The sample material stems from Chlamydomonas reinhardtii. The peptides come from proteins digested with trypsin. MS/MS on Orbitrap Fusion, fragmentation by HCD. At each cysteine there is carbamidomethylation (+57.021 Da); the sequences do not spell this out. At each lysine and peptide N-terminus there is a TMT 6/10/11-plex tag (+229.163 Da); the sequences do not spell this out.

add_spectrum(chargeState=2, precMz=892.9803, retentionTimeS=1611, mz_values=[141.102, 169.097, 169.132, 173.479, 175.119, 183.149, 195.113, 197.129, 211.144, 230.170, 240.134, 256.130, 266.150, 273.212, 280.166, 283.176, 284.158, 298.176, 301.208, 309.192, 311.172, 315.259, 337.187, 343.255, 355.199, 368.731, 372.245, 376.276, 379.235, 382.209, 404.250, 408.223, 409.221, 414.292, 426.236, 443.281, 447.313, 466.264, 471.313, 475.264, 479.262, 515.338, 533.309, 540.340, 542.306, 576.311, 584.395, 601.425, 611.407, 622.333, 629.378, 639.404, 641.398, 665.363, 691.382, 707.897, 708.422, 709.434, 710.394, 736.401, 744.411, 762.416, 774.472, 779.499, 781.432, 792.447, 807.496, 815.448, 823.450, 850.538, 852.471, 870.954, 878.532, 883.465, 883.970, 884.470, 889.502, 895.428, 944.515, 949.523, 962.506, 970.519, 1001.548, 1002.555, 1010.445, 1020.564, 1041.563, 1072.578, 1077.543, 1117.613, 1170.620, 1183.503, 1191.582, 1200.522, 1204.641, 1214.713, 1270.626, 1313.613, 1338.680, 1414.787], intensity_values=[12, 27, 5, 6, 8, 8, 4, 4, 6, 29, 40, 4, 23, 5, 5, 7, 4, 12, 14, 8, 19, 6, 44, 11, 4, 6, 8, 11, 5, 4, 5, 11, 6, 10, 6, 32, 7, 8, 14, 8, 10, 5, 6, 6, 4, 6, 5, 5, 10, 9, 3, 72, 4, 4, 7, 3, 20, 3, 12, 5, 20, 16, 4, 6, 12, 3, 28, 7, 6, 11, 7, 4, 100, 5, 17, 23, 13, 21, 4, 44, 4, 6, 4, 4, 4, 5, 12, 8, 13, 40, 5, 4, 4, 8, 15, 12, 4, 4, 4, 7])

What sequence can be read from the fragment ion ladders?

For the precursor at m/z 892.9803 in charge state 2+, the neutral mass is 1783.946 Da.

y ions, from the C-terminus, starting at water plus a proton (19.018):
y1 376.276: +357.258 = K(+229.16)
y2 447.313: +71.037 = A
y4 708.422: +261.109 = a gap consistent with F + N
y5 823.450: +115.028 = D
y6 970.519: +147.069 = F
y7 1041.563: +71.044 = A
y9 1270.626: +229.063 = a gap consistent with D + N
Mass difference, last y ion to MH+: 514.33 = a gap consistent with V + W, after taking off the terminal +229.16

b-ion ladder, read starting at the N-terminus, from a single proton (1.007):
b1 301.208: +300.201 = A with the terminal +229.16
b2 414.292: +113.084 = L/I
b3 515.338: +101.046 = T
b4 629.378: +114.040 = N
b5 744.411: +115.033 = D
b6 815.448: +71.037 = A
b7 962.506: +147.058 = F
b8 1077.543: +115.037 = D
b9 1191.582: +114.039 = N
How far from the last b ion to MH+ minus water? 575.36 = a gap, not read here

Joining the ladders at b 1191.582 and y 447.313: 147.07 = F

The matched peptide is ALTNDAFDNFAK, calculated mass 1783.951 Da. Note that the steps do not separate L from I.

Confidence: high, 99%
Peak annotations:
376.276: y1
447.313: y2
708.422: y4
823.450: y5
970.519: y6
1041.563: y7
1270.626: y9
301.208: b1
414.292: b2
515.338: b3
629.378: b4
744.411: b5
815.448: b6
962.506: b7
1077.543: b8
1191.582: b9
273.212: a1
883.970: parent-H2O^2
884.470: parent-NH3^2
230.170: cleaved tag